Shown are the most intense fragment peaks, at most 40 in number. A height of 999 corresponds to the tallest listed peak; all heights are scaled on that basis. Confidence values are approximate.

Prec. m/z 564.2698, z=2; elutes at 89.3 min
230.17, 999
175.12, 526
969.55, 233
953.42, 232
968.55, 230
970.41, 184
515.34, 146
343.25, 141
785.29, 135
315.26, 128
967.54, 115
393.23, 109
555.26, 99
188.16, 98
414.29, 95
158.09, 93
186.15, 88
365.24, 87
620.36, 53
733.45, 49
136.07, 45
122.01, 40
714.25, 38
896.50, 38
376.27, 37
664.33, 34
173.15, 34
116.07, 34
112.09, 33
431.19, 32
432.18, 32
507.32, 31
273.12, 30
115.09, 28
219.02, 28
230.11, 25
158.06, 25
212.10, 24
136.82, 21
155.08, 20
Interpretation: [TMT6plex]-LATC[Methylthio]SSDR, near certain, 99%
PTMs: a TMT 6/10/11-plex tag on the N-terminus and methylthio (MMTS) blocking on C4
Chemical formula: C41[13C]4H79N12[15N]O16S2
Theoretical neutral mass: 1126.5314 Da
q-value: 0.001
Order not shown by the fragments: S5-D7
Annotation: tag ion = 230.17, y1 = 175.12, b7 = 953.42, b3 = 515.34, b1 = 343.25, y7 = 785.29, a1 = 315.26, precursor-H2O++ = 555.26, b2 = 414.29, y1-NH3 = 158.09, y6 = 714.25, b4 = 664.33, imm(R-NH3) = 112.09, y2-NH3 = 273.12

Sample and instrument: The study's record names Mus musculus and Rattus norvegicus. Digest: trypsin. The instrument in this experiment was Q Exactive HF.